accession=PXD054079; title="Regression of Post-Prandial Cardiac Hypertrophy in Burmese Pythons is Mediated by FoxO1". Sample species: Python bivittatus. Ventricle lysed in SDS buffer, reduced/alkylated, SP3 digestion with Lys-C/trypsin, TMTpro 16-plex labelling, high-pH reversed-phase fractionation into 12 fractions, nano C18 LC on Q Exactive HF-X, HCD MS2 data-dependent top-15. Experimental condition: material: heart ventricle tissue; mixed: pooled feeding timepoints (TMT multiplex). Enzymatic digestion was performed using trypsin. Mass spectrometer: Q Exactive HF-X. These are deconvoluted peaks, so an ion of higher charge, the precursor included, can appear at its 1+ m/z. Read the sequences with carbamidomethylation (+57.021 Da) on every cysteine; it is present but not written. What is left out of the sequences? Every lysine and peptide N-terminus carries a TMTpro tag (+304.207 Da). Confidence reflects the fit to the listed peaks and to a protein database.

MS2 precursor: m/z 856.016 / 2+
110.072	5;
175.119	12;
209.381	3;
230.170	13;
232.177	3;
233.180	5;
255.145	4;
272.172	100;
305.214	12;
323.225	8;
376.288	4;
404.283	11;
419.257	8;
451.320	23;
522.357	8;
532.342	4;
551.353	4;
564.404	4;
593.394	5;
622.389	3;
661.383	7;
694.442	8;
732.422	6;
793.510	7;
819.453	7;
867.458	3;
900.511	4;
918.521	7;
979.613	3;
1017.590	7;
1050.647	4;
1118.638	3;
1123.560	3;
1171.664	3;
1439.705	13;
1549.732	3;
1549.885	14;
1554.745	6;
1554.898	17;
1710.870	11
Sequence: NIEASVVTAAK (high)
Modified residues: only the fixed ones
Theoretical neutral mass: 1710.0173 Da
Explained intensity: 33%
Backbone bonds with an ion: 10 of 10
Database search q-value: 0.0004
Organism: Python bivittatus
Neutral mass: 1710.017 Da
Order taken from the database: none
Fragment ions: y_1 = 451.320; y_2 = 522.357; y_3 = 593.394; y_4 = 694.442; y_5 = 793.510; y_7 = 979.613; y_8 = 1050.647; b_1 = 419.257; b_2 = 532.342; b_3 = 661.383; b_4 = 732.422; b_5 = 819.453; b_6 = 918.521; b_7 = 1017.590; b_8 = 1118.638; b_6-H2O = 900.511; b_9-H2O = 1171.664; tag ion = 305.214